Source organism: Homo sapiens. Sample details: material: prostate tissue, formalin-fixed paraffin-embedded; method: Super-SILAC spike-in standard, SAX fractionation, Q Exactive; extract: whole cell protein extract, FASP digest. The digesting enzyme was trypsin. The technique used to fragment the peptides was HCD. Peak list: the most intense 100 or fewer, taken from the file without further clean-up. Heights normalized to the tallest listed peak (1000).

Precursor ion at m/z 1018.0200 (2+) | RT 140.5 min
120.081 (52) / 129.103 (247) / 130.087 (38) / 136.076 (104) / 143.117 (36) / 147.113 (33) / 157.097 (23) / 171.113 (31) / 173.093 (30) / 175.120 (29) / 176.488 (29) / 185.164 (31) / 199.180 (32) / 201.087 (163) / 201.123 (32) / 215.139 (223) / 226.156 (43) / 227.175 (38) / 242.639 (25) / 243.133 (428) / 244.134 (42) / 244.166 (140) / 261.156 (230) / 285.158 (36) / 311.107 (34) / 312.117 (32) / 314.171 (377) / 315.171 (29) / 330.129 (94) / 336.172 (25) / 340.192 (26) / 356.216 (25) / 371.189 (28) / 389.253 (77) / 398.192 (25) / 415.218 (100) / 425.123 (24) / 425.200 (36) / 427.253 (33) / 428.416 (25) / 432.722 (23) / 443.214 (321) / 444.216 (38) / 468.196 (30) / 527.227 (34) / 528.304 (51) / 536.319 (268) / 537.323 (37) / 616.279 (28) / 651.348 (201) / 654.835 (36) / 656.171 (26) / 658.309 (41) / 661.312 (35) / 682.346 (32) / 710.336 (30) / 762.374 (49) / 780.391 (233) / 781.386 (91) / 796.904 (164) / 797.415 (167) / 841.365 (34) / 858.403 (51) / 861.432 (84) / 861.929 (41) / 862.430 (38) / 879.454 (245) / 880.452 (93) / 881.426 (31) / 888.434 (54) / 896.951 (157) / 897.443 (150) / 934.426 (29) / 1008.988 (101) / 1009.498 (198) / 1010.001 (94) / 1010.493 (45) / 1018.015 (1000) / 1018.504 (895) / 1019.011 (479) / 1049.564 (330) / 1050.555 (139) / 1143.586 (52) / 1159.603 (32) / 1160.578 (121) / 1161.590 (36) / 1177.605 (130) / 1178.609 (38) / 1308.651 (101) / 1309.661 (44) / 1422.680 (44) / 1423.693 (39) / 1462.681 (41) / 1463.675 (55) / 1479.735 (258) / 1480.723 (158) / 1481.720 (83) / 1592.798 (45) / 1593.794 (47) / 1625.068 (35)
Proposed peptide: LEAELGNMQGLVEDFKNK, 90%
Precursor mass error: +8.0 ppm; Explained intensity: 66%; Source protein: Keratin, type II cytoskeletal 8 (KRT8, P05787); Position in protein: 161-178; Measured neutral mass: 2034.025 Da; Residues whose order the peaks leave open: L1-E2, G6-N7, G10-L11
Marked peaks:
* 120.081 = imm(F)
* 129.103 = y1-H2O
* 130.087 = y1-NH3
* 143.117 = int(LG-CO)
* 147.113 = y1
* 171.113 = int(LG)
* 173.093 = int(EA-CO)
* 201.087 = int(EA)
* 215.139 = a2
* 243.133 = b2
* 244.134 = b2 13C
* 261.156 = y2
* 285.158 = int(LGN)
* 312.117 = int(EAE-H2O)
* 314.171 = b3
* 315.171 = b3 13C
* 330.129 = int(EAE)
* 389.253 = y3
* 415.218 = a4
* 425.200 = b4-H2O
* 443.214 = b4
* 444.216 = b4 13C
* 536.319 = y4
* 537.323 = y4 13C
* 651.348 = y5
* 654.835 = y11 2+
* 710.336 = b7-NH3
* 762.374 = y6-H2O
* 780.391 = y6
* 796.904 = y14 2+
* 841.365 = b8-NH3
* 858.403 = b8
* 861.432 = y15 2+
* 861.929 = y15 2+ 13C
* 862.430 = y15 2+ 13C2
* 879.454 = y7
* 880.452 = y7 13C
* 888.434 = y16-NH3 2+
* 896.951 = y16 2+
* 1009.498 = p-NH3 2+
* 1010.001 = p-NH3 2+ 13C
* 1018.015 = p 2+
* 1049.564 = y9
* 1159.603 = y10-H2O
* 1160.578 = y10-NH3
* 1161.590 = y10-NH3 13C
* 1177.605 = y10
* 1178.609 = y10 13C
* 1308.651 = y11
* 1309.661 = y11 13C
* 1462.681 = y13-NH3
* 1463.675 = y13-NH3 13C
* 1479.735 = y13
* 1592.798 = y14
* 1593.794 = y14 13C